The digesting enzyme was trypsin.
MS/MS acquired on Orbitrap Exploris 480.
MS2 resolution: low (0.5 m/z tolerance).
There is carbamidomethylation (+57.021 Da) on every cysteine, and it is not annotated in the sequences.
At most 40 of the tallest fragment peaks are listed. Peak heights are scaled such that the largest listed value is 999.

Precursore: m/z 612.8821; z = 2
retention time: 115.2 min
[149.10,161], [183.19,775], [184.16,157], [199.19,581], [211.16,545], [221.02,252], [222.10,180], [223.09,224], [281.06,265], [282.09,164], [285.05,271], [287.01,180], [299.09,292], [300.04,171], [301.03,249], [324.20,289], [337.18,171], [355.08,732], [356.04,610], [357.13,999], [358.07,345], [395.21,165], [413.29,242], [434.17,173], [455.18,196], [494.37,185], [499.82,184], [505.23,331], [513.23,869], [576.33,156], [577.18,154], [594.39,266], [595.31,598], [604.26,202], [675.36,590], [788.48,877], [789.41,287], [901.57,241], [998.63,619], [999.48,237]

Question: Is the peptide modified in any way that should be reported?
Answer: None to report.

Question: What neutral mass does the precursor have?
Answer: Applying (m/z − 1.00728) × 2 yields 1223.750 Da.

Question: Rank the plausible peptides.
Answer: {"LIPLLAVAASEK": "very high, 99%"}

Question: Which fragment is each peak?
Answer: a2 199.19 | b3 324.20 | y8++ 395.21 | y4 434.17 | y10++ 499.82 | y5 505.23 | y7 675.36 | y8 788.48 | y8 iso1 789.41 | y9 901.57 | y10 998.63 | y10 iso1 999.48